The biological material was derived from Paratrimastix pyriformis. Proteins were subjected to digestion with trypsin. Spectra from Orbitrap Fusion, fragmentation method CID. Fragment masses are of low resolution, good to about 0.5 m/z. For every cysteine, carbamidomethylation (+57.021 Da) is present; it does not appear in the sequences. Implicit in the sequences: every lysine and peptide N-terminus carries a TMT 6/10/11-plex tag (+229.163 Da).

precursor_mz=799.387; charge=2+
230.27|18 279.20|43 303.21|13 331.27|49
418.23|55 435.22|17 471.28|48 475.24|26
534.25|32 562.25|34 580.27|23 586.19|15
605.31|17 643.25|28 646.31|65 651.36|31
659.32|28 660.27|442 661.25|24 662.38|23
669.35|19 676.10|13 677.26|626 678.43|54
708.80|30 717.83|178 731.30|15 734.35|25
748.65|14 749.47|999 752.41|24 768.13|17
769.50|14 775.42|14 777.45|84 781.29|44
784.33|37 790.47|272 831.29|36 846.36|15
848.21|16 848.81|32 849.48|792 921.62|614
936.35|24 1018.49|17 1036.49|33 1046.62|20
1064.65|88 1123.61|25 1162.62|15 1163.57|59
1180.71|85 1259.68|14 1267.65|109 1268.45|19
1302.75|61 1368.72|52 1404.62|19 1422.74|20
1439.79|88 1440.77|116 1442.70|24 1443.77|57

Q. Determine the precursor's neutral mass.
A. 1596.759 Da = 2 × (m/z − 1.00728).

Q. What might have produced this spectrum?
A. TSGSDGDSQVRPY, probability 99%

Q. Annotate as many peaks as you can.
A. 279.20: y2 | 331.27: b1 | 475.24: b3 | 659.32: b5-H2O | 660.27: b11++ | 677.26: b5 | 678.43: b5 M+1 | 734.35: b6 | 749.47: y6 | 790.47: prec-H2O++ | 831.29: b7-H2O | 849.48: b7 | 921.62: y8 | 936.35: b8 | 1018.49: y9-H2O | 1036.49: y9 | 1046.62: b9-H2O | 1064.65: b9 | 1123.61: y10 | 1162.62: y11-H2O | 1180.71: y11 | 1267.65: y12 | 1268.45: y12 M+1 | 1302.75: b11-NH3

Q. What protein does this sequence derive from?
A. Choline transporter-like protein (PAPYR_9666, A0ABQ8U7T5), residues 647 to 659.

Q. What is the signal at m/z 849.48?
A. Peak at m/z 849.48, assigned b7: the first 7 residues (TSGSDGD), charge 1+.

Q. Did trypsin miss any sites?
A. None.

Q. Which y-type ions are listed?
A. y2, y6, y8, y9, y10, y11 and y12.